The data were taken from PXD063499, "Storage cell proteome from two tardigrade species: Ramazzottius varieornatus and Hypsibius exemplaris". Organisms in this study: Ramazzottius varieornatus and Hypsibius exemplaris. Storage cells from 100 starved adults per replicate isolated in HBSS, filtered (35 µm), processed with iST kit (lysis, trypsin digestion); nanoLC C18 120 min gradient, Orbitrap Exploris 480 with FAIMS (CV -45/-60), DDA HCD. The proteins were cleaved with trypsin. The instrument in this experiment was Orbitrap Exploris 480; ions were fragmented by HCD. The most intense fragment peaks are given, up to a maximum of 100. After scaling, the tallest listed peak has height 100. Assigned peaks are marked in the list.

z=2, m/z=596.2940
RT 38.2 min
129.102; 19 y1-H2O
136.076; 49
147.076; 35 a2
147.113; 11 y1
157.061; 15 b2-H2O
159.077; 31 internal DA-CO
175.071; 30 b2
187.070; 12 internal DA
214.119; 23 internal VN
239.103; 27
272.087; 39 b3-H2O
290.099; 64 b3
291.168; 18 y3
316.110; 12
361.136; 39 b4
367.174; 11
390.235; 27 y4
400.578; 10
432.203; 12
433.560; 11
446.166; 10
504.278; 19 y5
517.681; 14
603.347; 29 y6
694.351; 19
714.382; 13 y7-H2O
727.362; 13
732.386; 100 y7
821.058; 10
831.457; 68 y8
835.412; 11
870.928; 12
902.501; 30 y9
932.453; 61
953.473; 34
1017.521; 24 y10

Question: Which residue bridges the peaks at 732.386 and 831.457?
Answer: The gap is 99.071, which matches valine (V), residue mass 99.068.

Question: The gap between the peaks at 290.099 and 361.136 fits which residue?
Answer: Spacing 71.037 -> alanine (A), residue mass 71.037.

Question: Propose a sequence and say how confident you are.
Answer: SSDAVEVNVGSK
Match confidence: confident
Alternatives: n/a

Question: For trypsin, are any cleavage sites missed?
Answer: Count: 0.